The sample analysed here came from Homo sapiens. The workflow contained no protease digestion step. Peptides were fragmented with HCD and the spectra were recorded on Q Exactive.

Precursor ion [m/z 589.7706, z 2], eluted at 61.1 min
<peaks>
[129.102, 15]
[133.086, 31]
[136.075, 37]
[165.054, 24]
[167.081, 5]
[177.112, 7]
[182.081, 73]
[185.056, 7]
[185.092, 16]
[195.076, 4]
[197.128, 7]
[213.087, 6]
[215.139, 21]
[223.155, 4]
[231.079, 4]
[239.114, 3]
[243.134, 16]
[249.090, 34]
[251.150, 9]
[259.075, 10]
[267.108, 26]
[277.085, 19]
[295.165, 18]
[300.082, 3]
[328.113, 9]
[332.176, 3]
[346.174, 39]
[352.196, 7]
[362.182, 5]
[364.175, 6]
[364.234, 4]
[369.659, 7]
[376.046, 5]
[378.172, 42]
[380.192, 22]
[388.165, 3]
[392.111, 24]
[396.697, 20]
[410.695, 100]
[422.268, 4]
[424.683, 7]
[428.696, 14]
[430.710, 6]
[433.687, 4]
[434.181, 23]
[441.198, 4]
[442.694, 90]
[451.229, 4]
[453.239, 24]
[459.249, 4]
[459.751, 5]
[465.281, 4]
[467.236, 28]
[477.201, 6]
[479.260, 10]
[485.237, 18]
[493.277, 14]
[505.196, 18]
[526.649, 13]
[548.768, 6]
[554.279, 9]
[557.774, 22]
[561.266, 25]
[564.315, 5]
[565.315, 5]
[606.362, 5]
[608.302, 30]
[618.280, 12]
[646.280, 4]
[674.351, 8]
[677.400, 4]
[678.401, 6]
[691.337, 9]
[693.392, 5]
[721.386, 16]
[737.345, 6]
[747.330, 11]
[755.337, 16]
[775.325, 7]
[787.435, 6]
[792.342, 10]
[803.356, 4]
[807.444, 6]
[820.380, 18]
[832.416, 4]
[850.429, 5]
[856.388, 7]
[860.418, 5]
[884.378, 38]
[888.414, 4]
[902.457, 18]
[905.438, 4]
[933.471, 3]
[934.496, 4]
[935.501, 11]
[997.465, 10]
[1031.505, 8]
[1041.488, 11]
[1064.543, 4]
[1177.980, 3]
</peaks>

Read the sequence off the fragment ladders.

The precursor, m/z 589.7706 with charge state 2+, has neutral mass 1177.527 Da.

y series, reading in from the C-terminus, initial value water plus a proton (19.018):
y1 182.081: +163.063 = Y
y2 295.165: +113.084 = L/I
y4 561.266: +266.101 = a gap that may be E + H (this step gives no order)
y5 674.351: +113.085 = L/I
y6 787.435: +113.084 = L/I
y7 902.457: +115.022 = D
y8 1031.505: +129.048 = E
Intact peptide (MH+) less the final y ion: 147.03 = M(+15.99)

b series read N-terminus first; origin at a proton (1.007):
b2 277.085: +276.078 = a gap that may be E + M(+15.99) (this step gives no order)
b3 392.111: +115.026 = D
b4 505.196: +113.085 = L/I
b5 618.280: +113.084 = L/I
b6 755.337: +137.057 = H
b7 884.378: +129.041 = E
b8 997.465: +113.087 = L/I
Final b -> MH+ less water: 163.06 = Y

Peptide match M(+15.99)EDLIHEIY; calc. mass 1177.533 Da. Note that the steps do not separate L from I.

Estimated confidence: very high, 99%
Peak annotations: imm. Y 136.075; y1 182.081; b2-CH4SO 213.087; a2 249.090; b2-H2O 259.075; b2 277.085; y2 295.165; b3-CH4SO 328.113; internal IHE-H2O 362.182; internal LIH 364.234; b6 2+ 378.172; internal IHE 380.192; b3 392.111; b7-H2O 2+ 433.687; b4-CH4SO 441.198; b7 2+ 442.694; a4 477.201; internal DLIH 479.260; internal LIHE 493.277; b4 505.196; b5-CH4SO 554.279; prec-CH4SO 2+ 557.774; y4 561.266; b5 618.280; y5 674.351; b6-CH4SO 691.337; b6 755.337; y6 787.435; b7-CH4SO 820.380; a7 856.388; b7 884.378; y7 902.457; b8-CH4SO 933.471; b8 997.465; y8 1031.505